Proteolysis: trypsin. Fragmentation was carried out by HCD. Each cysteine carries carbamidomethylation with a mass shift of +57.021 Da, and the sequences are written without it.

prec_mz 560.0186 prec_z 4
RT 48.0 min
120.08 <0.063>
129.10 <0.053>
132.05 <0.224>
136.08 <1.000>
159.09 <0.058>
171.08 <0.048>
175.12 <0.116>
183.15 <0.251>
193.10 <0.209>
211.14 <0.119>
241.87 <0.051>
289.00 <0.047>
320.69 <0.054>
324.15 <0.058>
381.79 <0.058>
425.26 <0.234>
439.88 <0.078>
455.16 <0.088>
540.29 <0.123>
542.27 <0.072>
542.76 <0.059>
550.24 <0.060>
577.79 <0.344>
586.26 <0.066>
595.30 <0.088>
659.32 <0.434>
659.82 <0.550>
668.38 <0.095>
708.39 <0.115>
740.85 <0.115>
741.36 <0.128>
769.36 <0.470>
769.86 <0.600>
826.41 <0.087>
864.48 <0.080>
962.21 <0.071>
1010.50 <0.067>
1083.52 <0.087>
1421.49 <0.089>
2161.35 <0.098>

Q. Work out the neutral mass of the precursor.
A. The expression (m/z − 1.00728) × 4 evaluates to 2236.045 Da.

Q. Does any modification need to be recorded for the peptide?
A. Negative.

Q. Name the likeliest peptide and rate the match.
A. ESCPLLGYYADNWKDHLR 99%

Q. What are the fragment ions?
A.
- immonium Y, 136.08
- immonium W, 159.09
- y1, 175.12
- PL-28 internal, 183.15
- PL internal, 211.14
- y3, 425.26
- y10^3, 439.88
- y4, 540.29
- y8^2, 542.27
- y9^2, 577.79
- y10^2, 659.32
- y10^2 isotope, 659.82
- y5, 668.38
- y11^2, 740.85
- y11^2 isotope, 741.36
- y12^2, 769.36
- y12^2 isotope, 769.86
- y8, 1083.52

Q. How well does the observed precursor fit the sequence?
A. m/z calculated: 560.0166. Resulting error: +3.6 ppm.

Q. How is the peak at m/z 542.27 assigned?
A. Peak m/z 542.27 -> y8^2: the last 8 residues (DNWKDHLR), charge 2+.

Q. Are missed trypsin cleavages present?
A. The chain stayed uncut after K14, which makes 1.

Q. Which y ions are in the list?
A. y1, y3, y4, y5, y8, y9, y10, y11 and y12.